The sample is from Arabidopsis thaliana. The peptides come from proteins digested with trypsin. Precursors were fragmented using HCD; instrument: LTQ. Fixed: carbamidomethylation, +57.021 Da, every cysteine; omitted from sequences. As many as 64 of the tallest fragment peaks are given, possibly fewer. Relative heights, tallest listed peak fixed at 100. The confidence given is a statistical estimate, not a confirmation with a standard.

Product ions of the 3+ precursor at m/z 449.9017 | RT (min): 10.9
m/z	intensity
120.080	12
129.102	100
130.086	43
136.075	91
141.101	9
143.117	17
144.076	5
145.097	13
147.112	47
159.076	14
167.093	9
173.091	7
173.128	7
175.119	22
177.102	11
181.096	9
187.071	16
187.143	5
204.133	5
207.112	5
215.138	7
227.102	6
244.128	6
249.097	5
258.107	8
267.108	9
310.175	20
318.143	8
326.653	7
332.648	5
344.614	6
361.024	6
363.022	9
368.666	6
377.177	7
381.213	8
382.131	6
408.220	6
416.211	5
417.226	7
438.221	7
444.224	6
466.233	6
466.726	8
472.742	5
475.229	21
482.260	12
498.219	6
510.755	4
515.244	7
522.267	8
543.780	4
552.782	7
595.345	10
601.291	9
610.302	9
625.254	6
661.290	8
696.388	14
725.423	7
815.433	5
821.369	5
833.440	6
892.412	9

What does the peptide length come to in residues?
12 amino acid residues.

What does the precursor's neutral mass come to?
That works out to 1346.683 Da: (m/z − 1.00728) × 3.

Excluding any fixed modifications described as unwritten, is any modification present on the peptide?
The answer is no.

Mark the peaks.
- y1-H2O, 129.102
- y1-NH3, 130.086
- imm Y, 136.075
- internal TA-CO, 145.097
- y1, 147.112
- internal DA-CO, 159.076
- internal TA, 173.091
- internal DA, 187.071
- internal TL-CO, 187.143
- internal TL, 215.138
- b2-NH3, 227.102
- b2, 244.128
- internal EH-H2O, 249.097
- internal DAA, 258.107
- internal EH, 267.108
- y2, 310.175
- b6-NH3^2+, 318.143
- b6^2+, 326.653
- b7-NH3^2+, 368.666
- b7^2+, 377.177
- y3, 381.213
- y7-H2O^2+, 408.220
- y7^2+, 417.226
- parent-NH3^3+, 444.224
- y8-H2O^2+, 472.742
- y4, 482.260
- b5-NH3, 498.219
- b10-H2O^2+, 510.755
- b5, 515.244
- y10-H2O^2+, 543.780
- y10^2+, 552.782
- y5, 595.345
- b11^2+, 601.291
- y11^2+, 610.302
- y6, 696.388
- y7-H2O, 815.433
- y7, 833.440

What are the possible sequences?
KDAAEHTLTAYK 0.99

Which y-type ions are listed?
y1, y2, y3, y4, y5, y6, y7, y10 and y11.